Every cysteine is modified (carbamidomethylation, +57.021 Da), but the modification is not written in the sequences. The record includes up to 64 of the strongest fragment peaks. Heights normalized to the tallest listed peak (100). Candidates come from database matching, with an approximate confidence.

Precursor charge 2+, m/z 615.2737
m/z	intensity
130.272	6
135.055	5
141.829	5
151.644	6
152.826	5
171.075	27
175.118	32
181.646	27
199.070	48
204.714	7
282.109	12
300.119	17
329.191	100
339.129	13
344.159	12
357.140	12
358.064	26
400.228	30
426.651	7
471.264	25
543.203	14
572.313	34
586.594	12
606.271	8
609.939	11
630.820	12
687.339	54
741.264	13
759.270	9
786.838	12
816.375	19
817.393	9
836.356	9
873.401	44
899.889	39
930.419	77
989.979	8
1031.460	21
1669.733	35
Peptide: [Delta:H(2)C(2)]-GDTGGEDTAAPGR
Assignment confidence: probable, 90%
Precursor mass error: +0.7 ppm
Bond coverage: 10 of 12
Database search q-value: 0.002
Taxon: Homo sapiens
Residues whose order the peaks leave open: G1-D2, P11-G12
Peak assignments: y3 at 329.191 | y10 at 930.419 | y7 at 687.339 | b2 at 199.070 | y9 at 873.401 | y6 at 572.313 | y1 at 175.118 | y4 at 400.228 | a2 at 171.075 | y5 at 471.264 | y11 at 1031.460 | y8 at 816.375 | b3 at 300.119 | b6 at 543.203 | b8-H2O at 741.264 | b4-H2O at 339.129 | b4 at 357.140 | b3-H2O at 282.109 | b8 at 759.270 | prec-H2O²⁺ at 606.271

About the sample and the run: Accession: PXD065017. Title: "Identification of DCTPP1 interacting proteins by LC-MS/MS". organism=Homo sapiens. Peptides were produced with trypsin as the protease. MS instrument: Orbitrap Eclipse. Note that fragments of known charge are reported as if singly charged.